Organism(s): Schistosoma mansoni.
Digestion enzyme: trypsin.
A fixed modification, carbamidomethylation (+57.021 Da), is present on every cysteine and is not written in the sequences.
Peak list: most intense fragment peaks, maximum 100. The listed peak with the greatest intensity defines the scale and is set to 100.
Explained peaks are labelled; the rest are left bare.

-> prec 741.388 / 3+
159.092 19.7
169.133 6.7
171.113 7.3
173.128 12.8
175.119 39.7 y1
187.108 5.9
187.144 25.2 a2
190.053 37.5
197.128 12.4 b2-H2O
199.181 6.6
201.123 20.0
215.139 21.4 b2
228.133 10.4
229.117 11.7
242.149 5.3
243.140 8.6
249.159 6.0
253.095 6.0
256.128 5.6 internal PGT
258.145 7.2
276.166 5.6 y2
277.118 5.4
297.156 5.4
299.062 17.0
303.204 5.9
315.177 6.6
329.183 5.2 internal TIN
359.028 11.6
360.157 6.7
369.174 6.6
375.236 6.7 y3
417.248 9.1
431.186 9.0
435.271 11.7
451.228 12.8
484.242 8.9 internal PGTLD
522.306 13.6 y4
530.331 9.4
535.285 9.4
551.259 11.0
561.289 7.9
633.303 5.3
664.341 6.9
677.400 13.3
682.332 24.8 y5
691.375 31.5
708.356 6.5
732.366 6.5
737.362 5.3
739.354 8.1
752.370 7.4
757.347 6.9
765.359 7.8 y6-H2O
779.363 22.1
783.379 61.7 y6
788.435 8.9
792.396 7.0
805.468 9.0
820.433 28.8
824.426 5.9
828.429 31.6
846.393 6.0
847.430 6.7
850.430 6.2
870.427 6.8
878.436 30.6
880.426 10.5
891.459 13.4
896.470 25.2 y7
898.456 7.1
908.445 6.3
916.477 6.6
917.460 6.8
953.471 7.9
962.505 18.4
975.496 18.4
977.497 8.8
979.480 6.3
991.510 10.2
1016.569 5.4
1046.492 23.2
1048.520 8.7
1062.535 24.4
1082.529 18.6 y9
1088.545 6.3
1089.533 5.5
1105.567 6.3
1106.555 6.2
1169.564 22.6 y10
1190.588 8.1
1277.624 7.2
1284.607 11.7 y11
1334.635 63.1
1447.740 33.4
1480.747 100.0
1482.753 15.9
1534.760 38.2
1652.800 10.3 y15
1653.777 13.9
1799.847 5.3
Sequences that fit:
1) LTINKPGTLDSGEITCFVTR | 99%
Calculated monoisotopic mass: 2221.1413 Da | Bond coverage: 12 of 19 | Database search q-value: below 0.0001 | Observed mass: 2221.142 Da